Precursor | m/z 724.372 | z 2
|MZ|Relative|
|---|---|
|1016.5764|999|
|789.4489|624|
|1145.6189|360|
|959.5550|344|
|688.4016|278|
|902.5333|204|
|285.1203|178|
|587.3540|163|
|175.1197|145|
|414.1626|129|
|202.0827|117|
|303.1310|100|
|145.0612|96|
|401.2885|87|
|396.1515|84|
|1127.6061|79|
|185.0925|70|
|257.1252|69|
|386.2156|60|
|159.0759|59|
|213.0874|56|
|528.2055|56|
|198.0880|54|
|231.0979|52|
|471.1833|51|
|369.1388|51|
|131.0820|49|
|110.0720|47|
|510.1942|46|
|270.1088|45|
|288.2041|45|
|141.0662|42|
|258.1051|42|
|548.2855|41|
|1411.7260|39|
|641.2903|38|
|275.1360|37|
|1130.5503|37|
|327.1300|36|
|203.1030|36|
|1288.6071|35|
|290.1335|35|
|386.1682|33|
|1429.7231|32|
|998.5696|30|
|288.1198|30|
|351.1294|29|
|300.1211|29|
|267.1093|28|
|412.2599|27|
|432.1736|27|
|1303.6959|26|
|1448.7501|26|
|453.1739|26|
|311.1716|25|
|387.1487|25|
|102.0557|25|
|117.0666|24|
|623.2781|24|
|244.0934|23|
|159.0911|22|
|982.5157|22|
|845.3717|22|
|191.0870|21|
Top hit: SGGTEGGLTTGELLR
Assignment confidence: very high, 99%
Explained intensity: 82%; Cleavages seen: 12 of 14; From protein: Chorismate synthase (aroC, A0ABY3ZBI2); Protein positions: 297-311
Annotated peaks: 102.0557 [imm E] | 117.0666 [a(2)] | 131.0820 [int GT-28] | 141.0662 [int GT-18] | 145.0612 [b(2)] | 159.0759 [int GT] | 175.1197 [y(1)] | 185.0925 [int TT-18] | 202.0827 [b(3)] | 203.1030 [int TT] | 213.0874 [int TE-18] | 231.0979 [int TE] | 244.0934 [int EGG] | 270.1088 [int GTE-18] | 275.1360 [a(4)] | 285.1203 [b(4)-18] | 288.1198 [int GTE] | 288.2041 [y(2)] | 303.1310 [b(4)] | 401.2885 [y(3)] | 414.1626 [b(5)-18] | 432.1736 [b(5)] | 471.1833 [b(6)-18] | 528.2055 [b(7)-18] | 587.3540 [y(5)] | 641.2903 [b(8)-18] | 688.4016 [y(6)] | 789.4489 [y(7)] | 902.5333 [y(8)] | 959.5550 [y(9)] | 998.5696 [y(10)-18] | 1016.5764 [y(10)] | 1127.6061 [y(11)-18] | 1145.6189 [y(11)] | 1303.6959 [y(13)]

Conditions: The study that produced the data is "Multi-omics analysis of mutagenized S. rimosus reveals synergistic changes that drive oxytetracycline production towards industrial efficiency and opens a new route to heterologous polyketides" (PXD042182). The sample is from Streptomyces rimosus subsp. rimosus. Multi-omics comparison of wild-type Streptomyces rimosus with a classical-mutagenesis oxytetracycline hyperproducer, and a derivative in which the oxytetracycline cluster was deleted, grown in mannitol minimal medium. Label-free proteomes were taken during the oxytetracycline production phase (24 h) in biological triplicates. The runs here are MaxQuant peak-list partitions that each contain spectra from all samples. Recorded for this sample: material: cells. Protein digestion was performed with trypsin. Tandem mass spectra were obtained on Q Exactive HF. Processing: isotope clusters collapsed and converted to charge 1; other peaks left as measured.